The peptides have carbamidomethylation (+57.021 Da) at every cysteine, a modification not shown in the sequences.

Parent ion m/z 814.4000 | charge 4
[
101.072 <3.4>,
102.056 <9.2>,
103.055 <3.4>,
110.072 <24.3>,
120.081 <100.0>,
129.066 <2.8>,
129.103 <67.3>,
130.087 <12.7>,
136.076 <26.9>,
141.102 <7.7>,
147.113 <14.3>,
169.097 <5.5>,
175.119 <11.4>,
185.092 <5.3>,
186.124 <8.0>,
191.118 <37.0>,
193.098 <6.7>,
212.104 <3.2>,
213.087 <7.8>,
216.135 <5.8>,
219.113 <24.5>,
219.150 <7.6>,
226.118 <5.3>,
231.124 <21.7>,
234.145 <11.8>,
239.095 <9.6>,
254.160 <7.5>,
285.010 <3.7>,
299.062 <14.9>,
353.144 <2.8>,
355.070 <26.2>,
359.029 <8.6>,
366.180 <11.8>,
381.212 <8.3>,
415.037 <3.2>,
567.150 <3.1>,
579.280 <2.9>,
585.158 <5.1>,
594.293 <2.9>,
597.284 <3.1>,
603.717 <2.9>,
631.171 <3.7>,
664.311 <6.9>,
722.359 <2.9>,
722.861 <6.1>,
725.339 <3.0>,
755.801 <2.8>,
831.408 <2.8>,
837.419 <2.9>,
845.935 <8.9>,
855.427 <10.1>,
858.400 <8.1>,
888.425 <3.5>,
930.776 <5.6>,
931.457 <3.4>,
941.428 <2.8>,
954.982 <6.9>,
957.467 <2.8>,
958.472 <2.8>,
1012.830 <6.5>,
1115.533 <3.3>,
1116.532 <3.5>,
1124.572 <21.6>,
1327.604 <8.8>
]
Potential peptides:
- AFFVQ[Deamidated]TCREEHKKKHPDASVNFSEFSK | 0.60
- AFFVQTCREEHKKKHPDASVNFSEFSK at M+1 | 0.25
The extra dalton could be deamidation or an isotope peak.
Source protein: High mobility group protein B1 (HMGB1, P09429) | Protein's organism: Homo sapiens
Assigned peaks, assuming the first: Imm-F at 120.081, y1-H2O at 129.103, a2 at 191.118, b2 at 219.113, Imm-H at 110.072, y1 at 147.113, y1-NH3 at 130.087, b3 at 366.180, y2 at 234.145, Imm-E at 102.056, y12 at 1327.604, y3 at 381.212, y7 at 858.400, int PD at 213.087, y12++ at 664.311, y25+++ at 1012.830, y2-H2O at 216.135, y23+++ at 930.776, int PD-CO at 185.092, y10 13C at 1116.532, y10 at 1115.533, y5 at 597.284, y5-H2O at 579.280, b5 at 594.293, y8 13C at 958.472, y8 at 957.467

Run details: Sample organism: Homo sapiens. Conditions of this sample: material: peripheral blood mononuclear cells; treatment: inflammatory stimulation; extract: nuclear proteins; method: Q Exactive LC-MS/MS. Fragment ions were generated by HCD.